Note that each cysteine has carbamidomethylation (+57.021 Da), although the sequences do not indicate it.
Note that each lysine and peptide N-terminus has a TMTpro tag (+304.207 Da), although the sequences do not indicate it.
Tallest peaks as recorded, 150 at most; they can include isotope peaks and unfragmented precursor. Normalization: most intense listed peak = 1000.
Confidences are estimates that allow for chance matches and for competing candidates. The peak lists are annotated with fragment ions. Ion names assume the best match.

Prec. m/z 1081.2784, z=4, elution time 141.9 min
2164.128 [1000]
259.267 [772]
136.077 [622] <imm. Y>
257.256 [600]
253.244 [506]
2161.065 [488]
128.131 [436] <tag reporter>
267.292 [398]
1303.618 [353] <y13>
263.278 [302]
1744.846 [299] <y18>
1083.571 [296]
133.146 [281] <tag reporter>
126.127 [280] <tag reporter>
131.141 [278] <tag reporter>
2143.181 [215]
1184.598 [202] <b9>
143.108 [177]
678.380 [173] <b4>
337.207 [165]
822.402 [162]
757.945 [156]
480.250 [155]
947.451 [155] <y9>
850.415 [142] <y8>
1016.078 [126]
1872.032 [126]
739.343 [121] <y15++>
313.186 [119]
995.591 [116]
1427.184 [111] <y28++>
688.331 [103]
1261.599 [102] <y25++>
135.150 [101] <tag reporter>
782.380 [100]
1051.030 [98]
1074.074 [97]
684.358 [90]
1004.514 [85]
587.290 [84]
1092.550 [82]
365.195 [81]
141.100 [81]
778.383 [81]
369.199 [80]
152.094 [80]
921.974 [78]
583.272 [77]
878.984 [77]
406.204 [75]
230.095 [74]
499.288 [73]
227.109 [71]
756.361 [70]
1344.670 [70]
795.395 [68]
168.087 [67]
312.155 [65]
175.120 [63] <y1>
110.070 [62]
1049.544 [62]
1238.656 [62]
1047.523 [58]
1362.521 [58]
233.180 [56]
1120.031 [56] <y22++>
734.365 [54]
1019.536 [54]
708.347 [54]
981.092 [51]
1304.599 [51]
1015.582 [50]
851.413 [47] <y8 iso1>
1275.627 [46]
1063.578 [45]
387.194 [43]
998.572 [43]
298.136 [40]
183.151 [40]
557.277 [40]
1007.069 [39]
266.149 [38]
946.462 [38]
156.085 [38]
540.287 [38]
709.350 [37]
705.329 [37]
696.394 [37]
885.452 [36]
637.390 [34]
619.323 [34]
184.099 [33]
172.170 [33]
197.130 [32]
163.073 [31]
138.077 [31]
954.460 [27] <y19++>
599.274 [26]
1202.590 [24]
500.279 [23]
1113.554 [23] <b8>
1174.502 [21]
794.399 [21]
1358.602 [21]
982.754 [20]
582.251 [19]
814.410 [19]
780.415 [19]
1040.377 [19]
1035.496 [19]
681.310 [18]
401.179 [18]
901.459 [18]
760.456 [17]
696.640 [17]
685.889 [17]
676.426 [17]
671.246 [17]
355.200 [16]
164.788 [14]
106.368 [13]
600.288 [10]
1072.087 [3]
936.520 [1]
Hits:
  QSSASGYQAPSTPSFPVSPAYYPGLSSPATSPSPDSAAFR 0.90
Formula: C187[13C]7H286N46[15N]2O64
Calculated mass: 4321.0776 Da
Mass error: +1.6 ppm
Intensity explained: 28%
Backbone bonds with an ion: 13 of 39
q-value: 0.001
Neutral mass: 4321.084 Da

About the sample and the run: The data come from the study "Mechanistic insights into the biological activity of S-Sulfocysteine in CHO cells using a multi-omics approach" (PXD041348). organism=Cricetulus griseus. Sample details: run type: fraction series; strain: CHO-K1 GS; material: cells; extract: tryptic peptides, high pH reversed-phase fraction; fraction: fraction 3. The sample was digested using trypsin. The instrument was timsTOF Pro.